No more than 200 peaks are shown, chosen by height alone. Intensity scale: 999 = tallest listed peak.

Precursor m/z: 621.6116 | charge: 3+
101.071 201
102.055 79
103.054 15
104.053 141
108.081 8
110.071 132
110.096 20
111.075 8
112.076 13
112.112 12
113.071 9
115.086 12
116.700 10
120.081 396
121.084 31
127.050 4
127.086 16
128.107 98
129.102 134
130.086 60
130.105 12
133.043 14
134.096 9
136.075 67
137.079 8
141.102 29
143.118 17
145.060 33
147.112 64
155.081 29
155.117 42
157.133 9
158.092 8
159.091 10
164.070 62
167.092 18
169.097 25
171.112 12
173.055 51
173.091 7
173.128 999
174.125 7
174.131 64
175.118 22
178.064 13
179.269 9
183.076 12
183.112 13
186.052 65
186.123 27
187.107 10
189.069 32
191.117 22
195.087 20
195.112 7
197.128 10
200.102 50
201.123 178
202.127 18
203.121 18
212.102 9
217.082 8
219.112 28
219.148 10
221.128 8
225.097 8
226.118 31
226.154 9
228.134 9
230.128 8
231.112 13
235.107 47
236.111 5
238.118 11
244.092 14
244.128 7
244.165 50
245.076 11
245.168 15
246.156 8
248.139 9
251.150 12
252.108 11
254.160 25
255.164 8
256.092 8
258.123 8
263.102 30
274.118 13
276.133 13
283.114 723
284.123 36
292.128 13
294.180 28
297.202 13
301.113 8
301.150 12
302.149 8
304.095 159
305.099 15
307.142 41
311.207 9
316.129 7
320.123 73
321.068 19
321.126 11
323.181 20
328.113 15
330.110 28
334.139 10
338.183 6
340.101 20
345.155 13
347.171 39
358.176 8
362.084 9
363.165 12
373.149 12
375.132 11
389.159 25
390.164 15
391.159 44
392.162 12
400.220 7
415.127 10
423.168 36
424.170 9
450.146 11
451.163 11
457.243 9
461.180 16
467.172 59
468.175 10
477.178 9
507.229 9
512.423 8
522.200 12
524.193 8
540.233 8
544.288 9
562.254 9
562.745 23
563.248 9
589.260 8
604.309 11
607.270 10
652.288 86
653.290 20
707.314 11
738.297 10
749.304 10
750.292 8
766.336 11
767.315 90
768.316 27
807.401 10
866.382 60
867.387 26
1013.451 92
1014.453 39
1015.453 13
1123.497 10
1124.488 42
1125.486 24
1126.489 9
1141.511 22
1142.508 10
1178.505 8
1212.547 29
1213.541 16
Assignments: 147.11 is y1 +K, 307.14 is y2 +C[Carbamidomethyl], 467.17 is y3 +C[Carbamidomethyl], 652.29 is y4 +K[Carbamidomethyl], 767.32 is y5 +D, 866.38 is y6 +V, 1013.45 is y7 +F, 507.23 is y7++, 1141.51 is y8 +Q, 1212.55 is y9 +A, 766.34 is y12++ +GDF, 201.12 is b2 +TV, 129.10 is y1-H2O, 130.09 is y1-NH3, 450.15 is y3-NH3, 749.30 is y5-H2O, 750.29 is y5-NH3, 1123.50 is y8-H2O, 1124.49 is y8-NH3, 562.25 is y8-H2O++, 562.75 is y8-NH3++, 183.11 is b2-H2O, 173.13 is a2, 145.06 is int GD-CO, 173.06 is int GD, 189.07 is int MG, 191.12 is int FA-CO, 200.10 is int AQ, 219.11 is int FA, 235.11 is int DF-CO, 248.14 is int QF-CO, 263.10 is int DF, 276.13 is int QF, 301.15 is int DK[Carbamidomethyl], 304.10 is int MGD, 320.12 is int GDF, 321.07 is int C[Carbamidomethyl]C[Carbamidomethyl], 334.14 is int DFA, 347.17 is int FAQ, 391.16 is int GDFA, 400.22 is int VDK[Carbamidomethyl], 451.16 is int MGDF, 461.18 is int DK[Carbamidomethyl]C[Carbamidomethyl], 101.07 is Imm-Q, 104.05 is Imm-M, 120.08 is Imm-F, 133.04 is Imm-C(cam), 121.08 is Imm-F isotope, 130.11 is y1-H2O isotope, 174.13 is a2 isotope, 202.13 is b2 isotope, 236.11 is int DF-CO isotope, 305.10 is int MGD isotope, 321.13 is int GDF isotope, 392.16 is int GDFA isotope, 468.18 is y3 isotope, 563.25 is y8-NH3++ isotope, 653.29 is y4 isotope, 768.32 is y5 isotope, 867.39 is y6 isotope, 1014.45 is y7 isotope, 1015.45 is y7 2nd isotope, 1125.49 is y8-NH3 isotope, 1126.49 is y8-NH3 2nd isotope, 1142.51 is y8 isotope, 1213.54 is y9 isotope
Peptide: TVMGDFAQFVDK[Carbamidomethyl]C[Carbamidomethyl]C[Carbamidomethyl]K (confidence 90%)
Elemental formula: C79H123N21O25S3 | Theoretical neutral mass: 1861.8161 Da | Intensity explained: 60% | Backbone bonds with an ion: 11 of 14 | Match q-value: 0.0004 | Neutral mass: 1861.813 Da

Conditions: The biological material was derived from Rattus norvegicus. Sample conditions: method: nanoLC-MS/MS, data-dependent acquisition, label-free. The protease here was trypsin.